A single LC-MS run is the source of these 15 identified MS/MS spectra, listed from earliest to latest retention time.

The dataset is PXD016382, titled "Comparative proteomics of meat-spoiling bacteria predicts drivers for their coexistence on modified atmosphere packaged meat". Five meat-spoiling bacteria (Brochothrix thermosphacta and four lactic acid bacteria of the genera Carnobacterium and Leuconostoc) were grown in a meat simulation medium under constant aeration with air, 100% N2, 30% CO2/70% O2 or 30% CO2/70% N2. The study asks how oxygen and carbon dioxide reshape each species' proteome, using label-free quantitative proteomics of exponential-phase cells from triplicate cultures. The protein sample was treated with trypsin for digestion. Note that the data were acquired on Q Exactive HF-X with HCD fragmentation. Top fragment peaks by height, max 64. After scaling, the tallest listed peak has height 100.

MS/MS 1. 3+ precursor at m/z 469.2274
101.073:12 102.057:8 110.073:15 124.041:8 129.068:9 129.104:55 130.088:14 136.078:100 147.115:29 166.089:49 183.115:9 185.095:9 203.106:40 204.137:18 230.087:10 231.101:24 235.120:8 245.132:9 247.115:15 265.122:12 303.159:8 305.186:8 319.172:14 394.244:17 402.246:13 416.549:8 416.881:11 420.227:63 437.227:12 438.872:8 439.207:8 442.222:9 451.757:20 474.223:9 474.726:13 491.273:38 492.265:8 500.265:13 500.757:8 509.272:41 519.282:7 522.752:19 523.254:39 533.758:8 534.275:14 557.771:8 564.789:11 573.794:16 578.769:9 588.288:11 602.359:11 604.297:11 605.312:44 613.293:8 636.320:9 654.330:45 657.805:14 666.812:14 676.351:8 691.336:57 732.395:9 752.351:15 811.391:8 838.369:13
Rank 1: KFSGNAM[+15.9949]YATSGR
Confidence: good, 90%
Calculated monoisotopic mass: 1404.6456 Da; Error: +10.5 ppm; Explained intensity: 28%; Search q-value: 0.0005
Ions assigned:
319.172,y3
654.330,y6
420.227,b4
534.275,b5
605.312,b6
303.159,b6++
752.351,b7
636.320,y6-H2O
588.288,b6-NH3
578.769,b11-H2O++
136.078,Imm-Y

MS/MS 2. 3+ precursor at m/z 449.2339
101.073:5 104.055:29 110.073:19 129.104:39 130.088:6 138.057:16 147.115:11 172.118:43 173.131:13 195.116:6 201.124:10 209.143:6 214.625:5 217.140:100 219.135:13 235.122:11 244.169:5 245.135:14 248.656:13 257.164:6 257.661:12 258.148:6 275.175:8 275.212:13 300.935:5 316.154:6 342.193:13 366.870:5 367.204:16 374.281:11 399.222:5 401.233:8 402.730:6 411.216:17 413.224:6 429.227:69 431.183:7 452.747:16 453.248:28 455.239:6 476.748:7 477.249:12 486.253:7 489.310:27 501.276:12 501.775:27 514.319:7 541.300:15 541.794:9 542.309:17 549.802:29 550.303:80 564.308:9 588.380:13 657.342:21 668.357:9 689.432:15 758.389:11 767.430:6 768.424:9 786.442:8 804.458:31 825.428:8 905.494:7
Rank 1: AM[+15.9949]SIEEKPEAPK
Confidence: good, 90%
Calculated monoisotopic mass: 1344.6595 Da; Error: +15.1 ppm; Explained intensity: 8%; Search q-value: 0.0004
Ions assigned:
147.115,y1
244.169,y2
541.300,y5
564.308,y10++
130.088,y1-NH3
455.239,y8-H2O++
104.055,Imm-M

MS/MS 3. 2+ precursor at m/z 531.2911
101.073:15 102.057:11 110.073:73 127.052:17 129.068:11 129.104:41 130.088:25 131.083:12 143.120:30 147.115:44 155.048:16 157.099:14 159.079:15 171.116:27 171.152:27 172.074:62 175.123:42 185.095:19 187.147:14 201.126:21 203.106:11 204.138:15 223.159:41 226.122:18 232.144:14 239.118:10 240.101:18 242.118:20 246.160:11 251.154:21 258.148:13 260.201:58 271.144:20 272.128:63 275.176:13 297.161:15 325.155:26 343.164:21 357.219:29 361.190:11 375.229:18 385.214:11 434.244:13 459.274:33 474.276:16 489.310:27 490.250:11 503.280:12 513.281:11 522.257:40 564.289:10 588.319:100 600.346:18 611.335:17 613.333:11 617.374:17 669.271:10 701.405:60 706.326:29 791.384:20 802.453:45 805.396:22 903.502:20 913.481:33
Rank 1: GTTTIENVAR
Confidence: good, 95%
Other candidates: GTTTLENVAR (speculative, 5%)
Mass alone cannot separate the I and L versions.
Calculated monoisotopic mass: 1060.5513 Da; Error: +15.4 ppm; Explained intensity: 25%; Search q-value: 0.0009
Ions assigned for the leading candidate:
175.123,y1
246.160,y2
459.274,y4
588.319,y5
701.405,y6
802.453,y7
903.502,y8
159.079,b2
242.118,b3-H2O
343.164,b4-H2O
131.083,a2
102.057,Imm-E

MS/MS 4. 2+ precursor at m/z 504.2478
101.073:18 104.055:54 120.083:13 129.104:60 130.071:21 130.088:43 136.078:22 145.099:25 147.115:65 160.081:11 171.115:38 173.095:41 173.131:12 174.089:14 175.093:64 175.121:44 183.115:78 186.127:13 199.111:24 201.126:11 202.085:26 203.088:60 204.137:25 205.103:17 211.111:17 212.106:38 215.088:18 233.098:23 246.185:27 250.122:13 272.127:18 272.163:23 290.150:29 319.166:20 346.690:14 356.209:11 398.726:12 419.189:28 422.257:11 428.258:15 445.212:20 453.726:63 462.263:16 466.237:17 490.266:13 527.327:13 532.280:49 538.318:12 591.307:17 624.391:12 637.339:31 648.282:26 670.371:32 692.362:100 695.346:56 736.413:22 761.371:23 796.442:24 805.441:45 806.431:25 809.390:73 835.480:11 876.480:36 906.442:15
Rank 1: TPNYLEDR
Confidence: good, 90%
Calculated monoisotopic mass: 1006.4720 Da; Error: +9.0 ppm; Explained intensity: 23%; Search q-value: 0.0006
Ions assigned:
175.121,y1
290.150,y2
532.280,y4
695.346,y5
809.390,y6
906.442,y7
453.726,y7++
199.111,b2
445.212,y7-NH3++
171.115,a2
136.078,Imm-Y

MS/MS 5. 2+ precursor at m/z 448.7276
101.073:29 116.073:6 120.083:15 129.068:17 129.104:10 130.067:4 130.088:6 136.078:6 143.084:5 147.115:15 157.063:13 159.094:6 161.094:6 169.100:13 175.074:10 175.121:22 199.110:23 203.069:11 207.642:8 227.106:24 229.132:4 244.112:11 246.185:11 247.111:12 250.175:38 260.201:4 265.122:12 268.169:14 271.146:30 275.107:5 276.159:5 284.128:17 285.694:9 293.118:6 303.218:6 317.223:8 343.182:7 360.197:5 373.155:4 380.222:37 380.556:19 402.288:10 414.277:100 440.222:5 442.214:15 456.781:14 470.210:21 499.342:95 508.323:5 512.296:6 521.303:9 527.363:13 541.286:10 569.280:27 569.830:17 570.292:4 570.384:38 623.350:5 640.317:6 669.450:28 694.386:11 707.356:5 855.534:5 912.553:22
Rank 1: SDADTFIK
Confidence: good, 90%
Calculated monoisotopic mass: 895.4287 Da; Error: +13.3 ppm; Explained intensity: 9%; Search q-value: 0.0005
Ions assigned:
147.115,y1
260.201,y2
508.323,y4
623.350,y5
694.386,y6
203.069,b2
129.104,y1-H2O
130.088,y1-NH3
175.074,a2
120.083,Imm-F

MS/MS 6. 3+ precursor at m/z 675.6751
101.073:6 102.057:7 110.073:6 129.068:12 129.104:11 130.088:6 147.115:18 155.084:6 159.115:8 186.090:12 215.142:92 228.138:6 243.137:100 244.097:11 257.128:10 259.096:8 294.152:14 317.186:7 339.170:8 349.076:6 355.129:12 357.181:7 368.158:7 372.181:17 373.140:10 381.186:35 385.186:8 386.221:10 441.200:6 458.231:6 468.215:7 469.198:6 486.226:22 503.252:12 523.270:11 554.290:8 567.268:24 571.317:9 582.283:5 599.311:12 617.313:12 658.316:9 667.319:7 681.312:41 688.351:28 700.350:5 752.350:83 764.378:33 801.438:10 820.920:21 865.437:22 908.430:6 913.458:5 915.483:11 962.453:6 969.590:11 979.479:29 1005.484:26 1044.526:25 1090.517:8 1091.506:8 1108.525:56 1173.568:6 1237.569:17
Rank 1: AGAGQIGAGTVHPPVEC[+57.0215]FEK
Confidence: good, 90%
Calculated monoisotopic mass: 2023.9786 Da; Error: +12.3 ppm; Explained intensity: 19%; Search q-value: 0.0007
Ions assigned:
147.115,y1
908.430,y7
1005.484,y8
700.350,y12++
764.378,y14++
820.920,y15++
913.458,y17++
129.068,b2
257.128,b4
385.186,b5
129.104,y1-H2O
130.088,y1-NH3
368.158,b5-NH3
599.311,b14-NH3++
101.073,a2
102.057,Imm-E
110.073,Imm-H
Likely co-fragmented peptide: IEENLANWSM[+15.9949]K (2+, m/z 675.83): b2 243.137, y2 294.152, b3 372.181, y3 381.186, b4 486.226, y4 567.268, y5 681.312, y6 752.350, y7 865.437, y8 979.479, y9 1108.525, y10 1237.569

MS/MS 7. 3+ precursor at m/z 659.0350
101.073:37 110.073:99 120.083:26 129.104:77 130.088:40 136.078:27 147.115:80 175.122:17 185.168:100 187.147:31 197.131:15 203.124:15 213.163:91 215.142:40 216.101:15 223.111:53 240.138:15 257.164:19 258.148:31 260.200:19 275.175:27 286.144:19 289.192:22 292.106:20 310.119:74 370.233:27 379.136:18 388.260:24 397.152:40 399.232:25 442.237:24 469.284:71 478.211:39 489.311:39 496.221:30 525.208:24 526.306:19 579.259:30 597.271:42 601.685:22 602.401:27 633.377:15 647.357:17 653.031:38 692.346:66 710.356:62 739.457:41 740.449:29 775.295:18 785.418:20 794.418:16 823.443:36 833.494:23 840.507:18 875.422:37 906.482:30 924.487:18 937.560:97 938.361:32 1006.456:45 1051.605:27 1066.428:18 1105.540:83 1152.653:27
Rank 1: DGHSVTILTNPTHITIQK
Confidence: firm, 99%
Calculated monoisotopic mass: 1974.0534 Da; Error: +15.0 ppm; Explained intensity: 67%; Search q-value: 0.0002
Ions assigned:
147.115,y1
275.175,y2
388.260,y3
489.311,y4
602.401,y5
739.457,y6
370.233,y6++
840.507,y7
937.560,y8
469.284,y8++
1051.605,y9
526.306,y9++
1152.653,y10
633.377,y11++
833.494,y15++
601.685,y16+++
310.119,b3
397.152,b4
496.221,b5
597.271,b6
710.356,b7
823.443,b8
924.487,b9
794.418,b15++
129.104,y1-H2O
130.088,y1-NH3
257.164,y2-H2O
258.148,y2-NH3
292.106,b3-H2O
478.211,b5-H2O
579.259,b6-H2O
692.346,b7-H2O
906.482,b9-H2O
785.418,b15-H2O++
653.031,prec-H2O+++
187.147,internal TI-CO
197.131,internal TI-H2O
215.142,internal TI
216.101,internal TN
101.073,Imm-Q
110.073,Imm-H

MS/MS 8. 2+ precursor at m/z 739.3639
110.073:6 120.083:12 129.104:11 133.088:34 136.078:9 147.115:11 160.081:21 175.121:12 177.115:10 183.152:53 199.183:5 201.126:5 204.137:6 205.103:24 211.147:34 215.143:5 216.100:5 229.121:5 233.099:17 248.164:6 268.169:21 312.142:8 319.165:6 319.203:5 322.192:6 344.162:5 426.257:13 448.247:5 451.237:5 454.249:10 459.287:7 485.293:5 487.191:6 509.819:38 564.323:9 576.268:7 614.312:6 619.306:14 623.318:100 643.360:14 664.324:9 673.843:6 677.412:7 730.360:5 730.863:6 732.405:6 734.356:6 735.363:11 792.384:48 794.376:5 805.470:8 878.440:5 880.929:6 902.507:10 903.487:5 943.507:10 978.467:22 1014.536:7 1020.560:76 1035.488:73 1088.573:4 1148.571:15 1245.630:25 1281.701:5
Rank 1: MTPLGWGASEEATK
Confidence: firm, 99%
Calculated monoisotopic mass: 1476.6919 Da; Error: +14.4 ppm; Explained intensity: 56%; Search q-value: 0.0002
Ions assigned:
147.115,y1
248.164,y2
319.203,y3
448.247,y4
664.324,y6
735.363,y7
792.384,y8
978.467,y9
1035.488,y10
1148.571,y11
1245.630,y12
623.318,y12++
673.843,y13++
233.099,b2
129.104,y1-H2O
614.312,y12-H2O++
312.142,b3-H2O
205.103,a2
730.360,prec-H2O++
183.152,internal PL-CO
211.147,internal PL
216.100,internal GAS
268.169,internal PLG
454.249,internal PLGW
730.863,prec-H2O++ isotope

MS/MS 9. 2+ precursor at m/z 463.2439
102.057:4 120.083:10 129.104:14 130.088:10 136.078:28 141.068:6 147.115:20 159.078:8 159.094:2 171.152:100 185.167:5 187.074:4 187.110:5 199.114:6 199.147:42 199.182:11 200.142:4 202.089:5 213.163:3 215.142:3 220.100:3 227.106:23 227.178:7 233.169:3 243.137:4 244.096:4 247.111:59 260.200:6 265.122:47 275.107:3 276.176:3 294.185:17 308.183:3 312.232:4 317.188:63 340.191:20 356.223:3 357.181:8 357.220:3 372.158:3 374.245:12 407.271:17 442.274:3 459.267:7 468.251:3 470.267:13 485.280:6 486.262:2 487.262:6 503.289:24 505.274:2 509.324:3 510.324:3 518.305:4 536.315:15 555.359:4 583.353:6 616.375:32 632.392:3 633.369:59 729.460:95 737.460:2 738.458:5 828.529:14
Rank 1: EYPELFK
Confidence: firm, 99%
Calculated monoisotopic mass: 924.4593 Da; Error: +15.1 ppm; Explained intensity: 38%; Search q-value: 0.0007
Ions assigned:
147.115,y1
294.185,y2
407.271,y3
536.315,y4
633.369,y5
317.188,y5++
129.104,y1-H2O
130.088,y1-NH3
276.176,y2-H2O
518.305,y4-H2O
308.183,y5-H2O++
275.107,b2-H2O
372.158,b3-H2O
102.057,a1
265.122,a2
340.191,internal PEL
487.262,internal PELF
120.083,Imm-F
136.078,Imm-Y

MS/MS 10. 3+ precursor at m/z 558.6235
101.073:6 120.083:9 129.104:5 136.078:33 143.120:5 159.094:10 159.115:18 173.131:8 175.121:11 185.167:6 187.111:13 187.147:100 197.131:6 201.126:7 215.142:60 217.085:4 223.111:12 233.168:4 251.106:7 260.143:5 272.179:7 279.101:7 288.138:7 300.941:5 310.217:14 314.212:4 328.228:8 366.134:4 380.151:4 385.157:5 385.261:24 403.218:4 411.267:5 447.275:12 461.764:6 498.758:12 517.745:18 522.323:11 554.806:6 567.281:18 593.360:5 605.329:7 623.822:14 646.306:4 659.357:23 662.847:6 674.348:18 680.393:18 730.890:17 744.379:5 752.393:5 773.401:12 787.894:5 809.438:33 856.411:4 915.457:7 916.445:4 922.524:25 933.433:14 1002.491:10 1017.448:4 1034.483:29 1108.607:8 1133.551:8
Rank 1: VSYDTWIESAHPIR
Confidence: firm, 99%
Calculated monoisotopic mass: 1672.8209 Da; Error: +16.6 ppm; Explained intensity: 32%; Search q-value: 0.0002
Ions assigned:
175.121,y1
385.261,y3
522.323,y4
593.360,y5
680.393,y6
809.438,y7
922.524,y8
461.764,y8++
1108.607,y9
554.806,y9++
605.329,y10++
662.847,y11++
744.379,y12++
787.894,y13++
187.111,b2
159.115,a2
366.134,internal SYD
380.151,internal YDT
136.078,Imm-Y
159.094,Imm-W
Likely co-fragmented peptide: TLLTLVTC[+57.0215]NPDGSKR (3+, m/z 558.97): b2 215.142, b3 328.228, y4 447.275, y6 659.357, y7 773.401, y8 933.433, y9 1034.483, y10 1133.551

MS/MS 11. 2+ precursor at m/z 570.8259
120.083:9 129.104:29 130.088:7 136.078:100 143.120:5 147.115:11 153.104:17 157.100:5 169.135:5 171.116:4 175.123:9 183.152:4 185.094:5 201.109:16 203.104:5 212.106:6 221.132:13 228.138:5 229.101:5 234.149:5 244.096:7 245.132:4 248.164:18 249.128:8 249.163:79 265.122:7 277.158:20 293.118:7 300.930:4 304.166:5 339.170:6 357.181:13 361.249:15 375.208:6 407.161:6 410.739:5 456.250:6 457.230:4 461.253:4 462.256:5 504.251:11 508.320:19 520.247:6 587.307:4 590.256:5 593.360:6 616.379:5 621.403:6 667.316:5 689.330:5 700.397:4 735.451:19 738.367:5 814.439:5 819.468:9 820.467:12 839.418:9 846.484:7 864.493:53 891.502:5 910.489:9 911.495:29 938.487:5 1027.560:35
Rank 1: IYENIFITK
Confidence: firm, 99%
Calculated monoisotopic mass: 1139.6227 Da; Error: +12.8 ppm; Explained intensity: 65%; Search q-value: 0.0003
Ions assigned:
147.115,y1
248.164,y2
361.249,y3
508.320,y4
621.403,y5
735.451,y6
864.493,y7
1027.560,y8
277.158,b2
520.247,b4
129.104,y1-H2O
130.088,y1-NH3
846.484,y7-H2O
249.163,a2
228.138,internal NI
244.096,internal EN
265.122,internal YE-CO
293.118,internal YE
339.170,internal ENI-H2O
357.181,internal ENI
375.208,internal NIF
407.161,internal YEN
504.251,internal ENIF
120.083,Imm-F
136.078,Imm-Y

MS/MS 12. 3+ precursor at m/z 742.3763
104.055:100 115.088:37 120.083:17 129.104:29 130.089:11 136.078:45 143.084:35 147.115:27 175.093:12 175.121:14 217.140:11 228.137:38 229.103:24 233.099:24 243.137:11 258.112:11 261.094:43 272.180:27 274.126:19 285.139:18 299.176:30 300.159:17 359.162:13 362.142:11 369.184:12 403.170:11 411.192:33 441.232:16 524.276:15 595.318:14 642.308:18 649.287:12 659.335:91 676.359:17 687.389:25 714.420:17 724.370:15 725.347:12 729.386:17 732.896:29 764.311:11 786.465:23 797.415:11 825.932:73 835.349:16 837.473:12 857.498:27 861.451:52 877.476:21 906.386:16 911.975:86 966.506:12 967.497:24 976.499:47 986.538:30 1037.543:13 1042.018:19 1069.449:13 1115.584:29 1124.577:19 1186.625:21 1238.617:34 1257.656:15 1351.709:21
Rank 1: AAMETAGEIINSAELERYEK
Confidence: firm, 99%
Calculated monoisotopic mass: 2224.0682 Da; Error: +17.5 ppm; Explained intensity: 56%; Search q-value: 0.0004
Ions assigned:
147.115,y1
724.370,y5
966.506,y7
1037.543,y8
1124.577,y9
1238.617,y10
1351.709,y11
676.359,y11++
732.896,y12++
797.415,y13++
825.932,y14++
861.451,y15++
911.975,y16++
976.499,y17++
1042.018,y18++
143.084,b2
274.126,b3
403.170,b4
129.104,y1-H2O
130.089,y1-NH3
967.497,y17-H2O++
115.088,a2
233.099,internal ME-CO
243.137,internal EI
258.112,internal AGE
261.094,internal ME
300.159,internal GEI
359.162,internal ETAG
362.142,internal MET
104.055,Imm-M
136.078,Imm-Y
Likely co-fragmented peptide: LNAAEEAVQEAAIR (2+, m/z 742.90): y1 175.121, b2 228.137, b3 299.176, y6 687.389, y8 857.498, y9 986.538, y10 1115.584, y11 1186.625, y12 1257.656

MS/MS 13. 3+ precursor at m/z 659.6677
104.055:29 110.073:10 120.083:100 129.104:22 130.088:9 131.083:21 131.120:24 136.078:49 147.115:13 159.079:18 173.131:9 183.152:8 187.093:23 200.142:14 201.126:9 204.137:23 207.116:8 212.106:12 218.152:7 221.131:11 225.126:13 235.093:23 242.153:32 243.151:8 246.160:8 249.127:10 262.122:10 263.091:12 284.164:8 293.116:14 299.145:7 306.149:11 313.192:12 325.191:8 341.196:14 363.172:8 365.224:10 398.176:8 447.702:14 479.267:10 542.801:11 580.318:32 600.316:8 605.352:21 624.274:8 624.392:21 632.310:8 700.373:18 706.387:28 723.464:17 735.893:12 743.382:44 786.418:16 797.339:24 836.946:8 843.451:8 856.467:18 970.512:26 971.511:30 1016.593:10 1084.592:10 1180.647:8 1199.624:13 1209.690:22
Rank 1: MMNKYEPLNLYTNFAK
Confidence: firm, 99%
Calculated monoisotopic mass: 1975.9536 Da; Error: +14.0 ppm; Explained intensity: 47%; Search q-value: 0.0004
Ions assigned:
147.115,y1
218.152,y2
365.224,y3
479.267,y4
580.318,y5
743.382,y6
856.467,y7
970.512,y8
1180.647,y10
263.091,b2
797.339,b6
447.702,b7++
129.104,y1-H2O
130.088,y1-NH3
200.142,y2-H2O
201.126,y2-NH3
235.093,a2
262.122,internal NF
293.116,internal YE
325.191,internal PLN
363.172,internal TNF
104.055,Imm-M
120.083,Imm-F
136.078,Imm-Y
Likely co-fragmented peptide: SAFTTASIDLGAHPEYLGK (3+, m/z 660.01): b2 159.079, y2 204.137, b3 306.149, y6 706.387, y7 843.451, y9 971.511, y10 1084.592, y11 1199.624

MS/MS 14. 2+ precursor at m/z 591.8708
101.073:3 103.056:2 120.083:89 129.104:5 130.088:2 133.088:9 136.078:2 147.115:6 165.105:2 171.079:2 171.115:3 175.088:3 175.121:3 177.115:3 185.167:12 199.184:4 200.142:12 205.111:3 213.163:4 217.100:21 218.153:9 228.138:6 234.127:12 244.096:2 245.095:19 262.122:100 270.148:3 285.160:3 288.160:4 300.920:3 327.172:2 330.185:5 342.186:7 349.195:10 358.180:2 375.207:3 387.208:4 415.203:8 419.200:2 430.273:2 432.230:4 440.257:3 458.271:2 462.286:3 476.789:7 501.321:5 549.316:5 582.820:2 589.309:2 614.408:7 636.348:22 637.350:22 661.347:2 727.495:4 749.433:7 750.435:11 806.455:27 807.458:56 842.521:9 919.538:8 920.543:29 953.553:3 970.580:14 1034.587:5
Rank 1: IVQDILNIVR
Confidence: good, 90%
Calculated monoisotopic mass: 1181.7132 Da; Error: +11.7 ppm; Explained intensity: 11%; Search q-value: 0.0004
Ions assigned:
175.121,y1
501.321,y4
614.408,y5
727.495,y6
842.521,y7
970.580,y8
213.163,b2
953.553,y8-NH3
476.789,y8-H2O++
185.167,a2
101.073,Imm-Q
Likely co-fragmented peptide: FNIGISSLMAK (2+, m/z 590.83): y1 147.115, y2 218.153, b2 262.122, y3 349.195, b3 375.207, b4 432.230, y5 549.316, y6 636.348, y7 749.433, y8 806.455, y9 919.538

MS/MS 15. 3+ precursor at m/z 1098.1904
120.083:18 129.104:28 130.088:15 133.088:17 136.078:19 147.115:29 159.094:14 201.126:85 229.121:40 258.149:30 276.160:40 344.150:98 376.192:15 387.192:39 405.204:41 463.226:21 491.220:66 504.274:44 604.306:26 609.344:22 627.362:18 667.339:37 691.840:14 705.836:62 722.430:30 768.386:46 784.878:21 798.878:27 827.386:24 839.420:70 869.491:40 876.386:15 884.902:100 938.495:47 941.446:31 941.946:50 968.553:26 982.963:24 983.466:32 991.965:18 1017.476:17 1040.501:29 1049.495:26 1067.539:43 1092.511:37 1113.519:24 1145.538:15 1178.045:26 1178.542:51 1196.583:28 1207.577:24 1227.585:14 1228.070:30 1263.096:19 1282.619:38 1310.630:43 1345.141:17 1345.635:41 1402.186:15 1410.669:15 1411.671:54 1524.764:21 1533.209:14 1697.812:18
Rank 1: DIDFLFEHQHQWGDLTNEEVATYVEEK
Confidence: firm, 99%
Calculated monoisotopic mass: 3291.4997 Da; Error: +15.1 ppm; Explained intensity: 81%; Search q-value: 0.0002
Ions assigned:
147.115,y1
276.160,y2
405.204,y3
504.274,y4
667.339,y5
768.386,y6
839.420,y7
938.495,y8
1067.539,y9
1196.583,y10
1310.630,y11
1411.671,y12
1524.764,y13
941.946,y16++
1345.141,y22++
229.121,b2
344.150,b3
491.220,b4
604.306,b5
1017.476,b8
1145.538,b9
1410.669,b11
705.836,b11++
798.878,b12++
827.386,b13++
884.902,b14++
941.446,b15++
991.965,b16++
1113.519,b18++
1178.045,b19++
1263.096,b21++
129.104,y1-H2O
130.088,y1-NH3
258.149,y2-H2O
387.192,y3-H2O
876.386,b14-NH3++
982.963,b16-H2O++
201.126,a2
463.226,a4
1092.511,prec-NH3+++
376.192,internal IDF
120.083,Imm-F
136.078,Imm-Y
159.094,Imm-W
983.466,b16-H2O++ isotope
1178.542,b19++ isotope
1345.635,y22++ isotope